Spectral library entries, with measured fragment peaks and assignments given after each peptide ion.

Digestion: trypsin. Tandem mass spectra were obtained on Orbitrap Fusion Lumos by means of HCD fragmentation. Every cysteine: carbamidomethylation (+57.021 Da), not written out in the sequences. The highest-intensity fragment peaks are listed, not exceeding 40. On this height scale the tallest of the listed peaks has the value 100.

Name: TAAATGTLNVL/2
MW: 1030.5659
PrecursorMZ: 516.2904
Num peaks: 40
132.102 81 y1
145.097 93 a2
173.092 100 b2
186.123 37 int(NV-CO)
187.144 23 int(TL-CO)
214.118 29 int(NV)
215.139 28 int(TL)
228.135 37 int(LN)
231.170 35 y2
244.129 58 b3
254.150 33 int(GTL-H2O)
272.160 26 int(GTL)
282.179 14
315.166 21 b4
321.183 13
335.182 16
367.234 15
384.187 11
392.202 17
398.202 21 b5-H2O
455.226 18 b6-H2O
469.242 12
487.251 14
503.245 12
538.260 26
556.271 73 b7-H2O
574.280 29 b7
586.318 15
594.284 11
611.309 13
629.320 15
651.343 26
669.355 51 b8-H2O
687.368 11 b8
728.391 11
738.377 10
765.386 16
766.374 12
783.397 34 b9-H2O
801.409 23 b9
Est. probability: 99%